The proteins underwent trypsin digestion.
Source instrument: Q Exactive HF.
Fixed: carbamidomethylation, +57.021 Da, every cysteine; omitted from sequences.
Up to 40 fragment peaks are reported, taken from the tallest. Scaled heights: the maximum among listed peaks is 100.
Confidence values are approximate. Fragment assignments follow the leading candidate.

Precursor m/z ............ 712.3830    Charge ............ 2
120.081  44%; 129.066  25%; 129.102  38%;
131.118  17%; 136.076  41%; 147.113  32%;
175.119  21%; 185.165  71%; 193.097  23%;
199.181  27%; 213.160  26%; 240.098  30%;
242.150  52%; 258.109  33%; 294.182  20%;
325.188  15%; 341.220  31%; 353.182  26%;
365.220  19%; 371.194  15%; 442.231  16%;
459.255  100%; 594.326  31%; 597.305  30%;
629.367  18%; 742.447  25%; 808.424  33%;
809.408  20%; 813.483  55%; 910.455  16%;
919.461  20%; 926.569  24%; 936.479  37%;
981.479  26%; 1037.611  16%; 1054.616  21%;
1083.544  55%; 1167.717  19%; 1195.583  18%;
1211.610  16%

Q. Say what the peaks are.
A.
  120.08 immonium F
  129.10 y1-H2O
  147.11 y1
  185.17 a2
  213.16 b2
  294.18 y2
  341.22 b3
  365.22 y3
  594.33 y6
  597.31 y11-H2O++
  808.42 y8
  919.46 y9-NH3
  936.48 y9
  1083.54 y10
  1211.61 y11

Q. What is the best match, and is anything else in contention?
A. {"VIQFQDVSAAAFK": 0.99}

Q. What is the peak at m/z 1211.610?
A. Peak m/z 1211.610 -> y11: the last 11 residues (QFQDVSAAAFK), charge 1+.

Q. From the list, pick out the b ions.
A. b2 and b3.